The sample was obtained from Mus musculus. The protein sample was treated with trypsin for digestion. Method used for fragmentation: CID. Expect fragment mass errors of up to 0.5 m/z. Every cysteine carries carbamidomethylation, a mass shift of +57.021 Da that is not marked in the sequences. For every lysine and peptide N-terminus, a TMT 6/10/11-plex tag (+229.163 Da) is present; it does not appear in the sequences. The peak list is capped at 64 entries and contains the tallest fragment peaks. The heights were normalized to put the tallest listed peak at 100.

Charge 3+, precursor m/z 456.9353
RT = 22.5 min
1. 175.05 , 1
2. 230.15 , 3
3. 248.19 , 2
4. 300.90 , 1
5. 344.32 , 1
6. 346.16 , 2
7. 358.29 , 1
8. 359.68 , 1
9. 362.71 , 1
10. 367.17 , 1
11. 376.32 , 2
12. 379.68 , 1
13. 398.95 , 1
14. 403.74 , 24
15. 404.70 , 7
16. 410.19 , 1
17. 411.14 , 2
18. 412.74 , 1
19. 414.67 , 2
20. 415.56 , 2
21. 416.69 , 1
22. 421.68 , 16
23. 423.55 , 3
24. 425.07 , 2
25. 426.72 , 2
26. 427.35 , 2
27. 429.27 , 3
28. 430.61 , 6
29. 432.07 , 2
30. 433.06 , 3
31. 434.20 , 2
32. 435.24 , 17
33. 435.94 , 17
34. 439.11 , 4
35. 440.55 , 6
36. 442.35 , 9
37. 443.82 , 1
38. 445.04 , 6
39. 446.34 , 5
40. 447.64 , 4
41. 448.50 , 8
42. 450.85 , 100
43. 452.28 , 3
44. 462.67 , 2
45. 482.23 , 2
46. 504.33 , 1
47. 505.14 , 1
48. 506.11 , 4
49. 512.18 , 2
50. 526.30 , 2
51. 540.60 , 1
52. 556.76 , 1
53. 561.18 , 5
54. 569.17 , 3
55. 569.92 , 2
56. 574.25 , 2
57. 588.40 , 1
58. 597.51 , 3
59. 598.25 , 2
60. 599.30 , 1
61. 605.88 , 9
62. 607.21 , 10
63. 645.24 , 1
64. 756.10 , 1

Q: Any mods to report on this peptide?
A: Modifications to report: none.

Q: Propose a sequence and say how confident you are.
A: RLPQAEVGGGR
Estimated confidence: 98%
Next best: none

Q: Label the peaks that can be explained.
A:
* 346.16 = y4
* 435.94 = y9++
* 450.85 = parent-H2O+++
* 482.23 = b2-NH3

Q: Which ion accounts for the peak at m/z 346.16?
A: Peak at m/z 346.16, assigned y4: the last 4 residues (GGGR), charge 1+.

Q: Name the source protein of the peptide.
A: EP300-interacting inhibitor of differentiation 2 (Eid2, Q6X7S9), residues 21 to 31.

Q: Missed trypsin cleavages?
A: Cleavage was missed after R1, for a total of 1.